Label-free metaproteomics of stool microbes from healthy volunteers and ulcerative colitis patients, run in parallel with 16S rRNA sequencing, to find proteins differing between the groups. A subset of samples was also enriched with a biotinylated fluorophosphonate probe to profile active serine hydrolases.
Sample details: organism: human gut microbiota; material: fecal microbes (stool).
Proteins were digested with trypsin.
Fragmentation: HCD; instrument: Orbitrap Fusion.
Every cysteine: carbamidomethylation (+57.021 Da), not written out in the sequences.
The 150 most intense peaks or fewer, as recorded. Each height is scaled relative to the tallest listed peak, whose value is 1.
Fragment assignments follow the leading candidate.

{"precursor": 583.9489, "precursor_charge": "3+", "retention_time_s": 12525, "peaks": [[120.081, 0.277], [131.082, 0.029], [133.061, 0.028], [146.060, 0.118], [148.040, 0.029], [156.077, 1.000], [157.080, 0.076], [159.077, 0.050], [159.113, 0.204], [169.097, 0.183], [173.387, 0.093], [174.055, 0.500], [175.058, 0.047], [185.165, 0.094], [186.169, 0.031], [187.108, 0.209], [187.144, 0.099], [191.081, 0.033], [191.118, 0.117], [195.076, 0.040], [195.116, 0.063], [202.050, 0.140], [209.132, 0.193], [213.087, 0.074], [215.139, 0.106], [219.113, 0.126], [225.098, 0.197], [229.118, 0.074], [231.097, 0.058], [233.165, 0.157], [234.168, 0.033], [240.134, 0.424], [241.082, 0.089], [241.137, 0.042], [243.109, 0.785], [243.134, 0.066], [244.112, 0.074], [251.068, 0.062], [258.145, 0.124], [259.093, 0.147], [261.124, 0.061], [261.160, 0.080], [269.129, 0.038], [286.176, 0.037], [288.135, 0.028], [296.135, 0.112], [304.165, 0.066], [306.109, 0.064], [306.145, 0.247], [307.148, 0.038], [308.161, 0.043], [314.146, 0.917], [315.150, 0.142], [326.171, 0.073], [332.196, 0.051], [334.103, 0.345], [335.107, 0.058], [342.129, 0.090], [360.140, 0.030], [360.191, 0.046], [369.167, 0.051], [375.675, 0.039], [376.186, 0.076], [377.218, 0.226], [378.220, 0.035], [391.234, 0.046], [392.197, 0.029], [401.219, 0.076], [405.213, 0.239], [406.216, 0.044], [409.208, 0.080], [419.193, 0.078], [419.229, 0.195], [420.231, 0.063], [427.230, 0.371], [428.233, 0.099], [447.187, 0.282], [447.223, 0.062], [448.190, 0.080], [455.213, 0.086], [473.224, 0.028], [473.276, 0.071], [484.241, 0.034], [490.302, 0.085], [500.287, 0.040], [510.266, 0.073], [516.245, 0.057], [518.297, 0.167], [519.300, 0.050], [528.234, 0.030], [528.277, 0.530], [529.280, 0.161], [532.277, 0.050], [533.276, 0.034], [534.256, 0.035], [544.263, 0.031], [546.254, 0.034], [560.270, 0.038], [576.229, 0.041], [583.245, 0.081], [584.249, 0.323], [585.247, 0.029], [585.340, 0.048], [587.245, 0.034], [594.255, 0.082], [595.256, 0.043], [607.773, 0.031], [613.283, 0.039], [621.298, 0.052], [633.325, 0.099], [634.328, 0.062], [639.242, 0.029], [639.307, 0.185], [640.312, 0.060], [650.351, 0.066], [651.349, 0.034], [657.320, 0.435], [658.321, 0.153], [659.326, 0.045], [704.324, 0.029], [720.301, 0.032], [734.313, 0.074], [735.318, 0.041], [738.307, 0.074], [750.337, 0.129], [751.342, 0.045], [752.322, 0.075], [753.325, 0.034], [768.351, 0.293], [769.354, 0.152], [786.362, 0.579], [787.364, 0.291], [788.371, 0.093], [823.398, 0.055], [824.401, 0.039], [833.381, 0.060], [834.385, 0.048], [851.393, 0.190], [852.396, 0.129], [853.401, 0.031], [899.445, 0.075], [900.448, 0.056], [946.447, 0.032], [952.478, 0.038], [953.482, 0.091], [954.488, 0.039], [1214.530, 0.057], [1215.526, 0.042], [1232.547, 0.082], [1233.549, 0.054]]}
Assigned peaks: y1 +H (156.077), y2 +S (243.109), y3 +A (314.146), y4 +I (427.230), y5 +T (528.277), y6 +E (657.320), y7 +E (786.362), y8 +I (899.445), y10 +DW(diox) (1232.547), b2 +VS (187.108), b3 +A (258.145), b4 +F (405.213), b5 +I (518.297), b6 +D (633.325), b7 +W(diox) (851.393), y2-H2O (225.098), y3-H2O (296.135), y5-H2O (510.266), y6-H2O (639.307), y7-H2O (768.351), y10-H2O (1214.530), y10-H2O^2+ (607.773), b2-H2O (169.097), b3-H2O (240.134), b5-H2O (500.287), b7-H2O (833.381), a2 (159.113), a4 (377.218), a5 (490.302), a7 (823.398), internal-SA-CO (131.082), internal-SA (159.077), internal-TI-CO (187.144), internal-AF-CO (191.118), internal-ET-H2O (213.087), internal-TI (215.139), internal-AF (219.113), internal-ID (229.118), internal-ET (231.097), internal-FI-CO (233.165), internal-EE-H2O (241.082), internal-IE (243.134), internal-EE (259.093), internal-FI (261.160), internal-TIA (286.176), internal-SAF-H2O (288.135), internal-DW(diox)-CO (306.109), internal-SAF (306.145), internal-AFI (332.196), internal-DW(diox) (334.103), internal-EET-H2O (342.129), internal-EET (360.140), internal-FID (376.186), internal-SAFI (419.229), internal-IDW(diox) (447.187), internal-AFID (447.223), internal-IEET (473.224), internal-IDW(diox)I (560.270), internal-DW(diox)IE (576.229), internal-FIDW(diox) (594.255), F immonium (120.081), y1 iso1 (157.080), internal-FI-CO iso1 (234.168), b3-H2O iso1 (241.137), y2 iso1 (244.112), internal-SAF iso1 (307.148), y3 iso1 (315.150), internal-DW(diox) iso1 (335.107), a4 iso1 (378.220), b4 iso1 (406.216), internal-SAFI iso1 (420.231), y4 iso1 (428.233), internal-IDW(diox) iso1 (448.190), b5 iso1 (519.300), y5 iso1 (529.280), internal-FIDW(diox) iso1 (595.256), b6 iso1 (634.328), y6-H2O iso1 (640.312), y6 iso1 (658.321), y6 iso2 (659.326), y7-H2O iso1 (769.354), y7 iso1 (787.364), y7 iso2 (788.371), a7 iso1 (824.401), b7-H2O iso1 (834.385), b7 iso1 (852.396), b7 iso2 (853.401), y8 iso1 (900.448), y10-H2O iso1 (1215.526), y10 iso1 (1233.549)
Interpretation: VSAFIDW(diox)IEETIASH [90%]
Modified residues: dioxidation on W7 | Molecular formula: C79H116N18O27 | Calculated monoisotopic mass: 1748.8257 Da | Mass error: -0.5 ppm | Bond coverage: 13 of 14 | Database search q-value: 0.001 | Observed mass: 1748.825 Da | Order not fixed by the main ion series: V1-S2